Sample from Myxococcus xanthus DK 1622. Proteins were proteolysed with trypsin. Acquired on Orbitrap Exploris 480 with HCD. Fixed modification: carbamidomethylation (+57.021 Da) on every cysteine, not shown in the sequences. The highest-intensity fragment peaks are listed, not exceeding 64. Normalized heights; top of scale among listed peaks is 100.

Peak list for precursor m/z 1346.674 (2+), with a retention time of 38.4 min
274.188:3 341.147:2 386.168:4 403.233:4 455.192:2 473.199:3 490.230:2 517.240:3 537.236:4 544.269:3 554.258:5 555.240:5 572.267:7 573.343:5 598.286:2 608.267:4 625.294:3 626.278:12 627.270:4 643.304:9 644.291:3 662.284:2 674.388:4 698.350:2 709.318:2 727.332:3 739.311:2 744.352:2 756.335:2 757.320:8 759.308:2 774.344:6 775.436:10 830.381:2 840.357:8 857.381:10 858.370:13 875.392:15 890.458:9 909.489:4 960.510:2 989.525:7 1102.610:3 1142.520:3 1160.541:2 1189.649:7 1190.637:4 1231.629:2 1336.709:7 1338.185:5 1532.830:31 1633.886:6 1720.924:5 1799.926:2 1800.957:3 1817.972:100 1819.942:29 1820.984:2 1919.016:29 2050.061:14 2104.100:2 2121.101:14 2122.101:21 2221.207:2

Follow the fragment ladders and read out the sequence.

With m/z 1346.674 and charge 2+, the precursor has a neutral mass of 2691.333 Da.

y ladder (C-terminus first), start = water + proton (19.018):
y2 274.188: +255.170 = tentatively R + V, order unknown
y3 403.233: +129.045 = E
y5 573.343: +170.110 = tentatively A + V, or G + L/I, order unknown
y6 674.388: +101.045 = T
y7 775.436: +101.048 = T
y8 890.458: +115.022 = D
y9 989.525: +99.067 = V
y10 1102.610: +113.085 = L/I
y11 1189.649: +87.039 = S
y12 1336.709: +147.060 = F
y14 1532.830: +196.121 = tentatively P + V, order unknown
y15 1633.886: +101.056 = T
y16 1720.924: +87.038 = S
y17 1817.972: +97.048 = P
y18 1919.016: +101.044 = T
y19 2050.061: +131.045 = M
y20 2121.101: +71.040 = A
Whole peptide (MH+) minus the last y ion: 571.24 = a stretch that the mass alone does not identify

b-ion ladder, read starting at the N-terminus, from a single proton (1.007):
b? 386.168: +385.161 = a stretch that the mass alone does not identify
b? 473.199: +87.031 = S
b? 572.267: +99.068 = V
b? 643.304: +71.037 = A
b? 774.344: +131.040 = M
b? 875.392: +101.048 = T
b? 1160.541: +285.149 = tentatively E + R, or V + W, order unknown

Reading, N- to C-terminus: <385.161>SVAMTPST<196.121>FSLVDTT<170.110>E<255.170> (unresolved stretches are given as masses). Any L could be I.

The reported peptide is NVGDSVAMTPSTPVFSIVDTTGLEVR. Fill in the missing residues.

385.161: NVGD, 385.160 by calculation
196.121: PV, 196.121 by calculation
170.110: GL, 170.106 by calculation
255.170: VR, 255.170 by calculation
Calculated mass 2691.343 Da; observed 2691.333 Da.

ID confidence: 99%
Annotated peaks: {"1817.97": "y17", "1532.83": "y14", "1919.02": "y18", "2122.10": "y20 isotope", "875.39": "b9", "2121.10": "y20", "2050.06": "y19", "858.37": "b9-NH3", "626.28": "b7-NH3", "775.44": "y7", "857.38": "b9-H2O", "890.46": "y8", "643.30": "b7", "757.32": "b8-NH3", "1189.65": "y11", "572.27": "b6", "1336.71": "y12", "989.53": "y9", "1633.89": "y15", "774.34": "b8", "554.26": "b6-H2O", "1338.19": "p-NH3(2+)", "1720.92": "y16", "555.24": "b6-NH3", "573.34": "y5", "909.49": "y17(2+)", "386.17": "b4", "674.39": "y6", "403.23": "y3", "1800.96": "y17-NH3", "473.20": "b5", "1102.61": "y10", "274.19": "y2", "625.29": "b7-H2O", "1142.52": "b12-H2O", "756.34": "b8-H2O", "1160.54": "b12", "1799.93": "y17-H2O", "2104.10": "y20-NH3", "455.19": "b5-H2O", "1231.63": "y24-NH3(2+)"}